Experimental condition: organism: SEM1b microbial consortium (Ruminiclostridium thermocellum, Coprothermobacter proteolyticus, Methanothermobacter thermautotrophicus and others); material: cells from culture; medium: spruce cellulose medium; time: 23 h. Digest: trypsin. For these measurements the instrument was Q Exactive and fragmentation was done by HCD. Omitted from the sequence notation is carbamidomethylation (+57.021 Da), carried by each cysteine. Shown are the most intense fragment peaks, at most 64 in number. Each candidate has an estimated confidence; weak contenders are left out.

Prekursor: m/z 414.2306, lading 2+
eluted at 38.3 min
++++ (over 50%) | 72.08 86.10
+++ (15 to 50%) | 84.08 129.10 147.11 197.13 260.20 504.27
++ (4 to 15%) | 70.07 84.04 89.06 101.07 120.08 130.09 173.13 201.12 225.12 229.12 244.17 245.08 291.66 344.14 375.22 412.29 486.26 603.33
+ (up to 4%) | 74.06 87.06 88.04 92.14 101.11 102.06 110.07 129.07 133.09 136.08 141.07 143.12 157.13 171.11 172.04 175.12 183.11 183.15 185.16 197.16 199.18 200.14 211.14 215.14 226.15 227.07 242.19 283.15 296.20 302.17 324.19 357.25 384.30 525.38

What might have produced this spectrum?
(-17.03)-QLVEDLK - 98%

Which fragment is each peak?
{"y1": 147.11, "y2": 260.20, "y3": 375.22, "y4": 504.27, "y5": 603.33, "y5^2": 302.17, "b2": 225.12, "b3": 324.19, "y1-H2O": 129.10, "y1-NH3": 130.09, "y2-H2O": 242.19, "y4-H2O": 486.26, "a1": 84.04, "a2": 197.13, "a3": 296.20, "int(VE-CO)": 201.12, "int(ED-H2O)": 227.07, "int(VE)": 229.12, "int(ED)": 245.08, "int(VED)": 344.14, "immonium V": 72.08, "immonium K-NH3": 84.08, "immonium L/I": 86.10, "immonium D": 88.04, "immonium Q": 101.07, "immonium K": 101.11, "immonium E": 102.06}

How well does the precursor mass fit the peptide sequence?
theoretical_mz=414.2291; error=+3.6 ppm.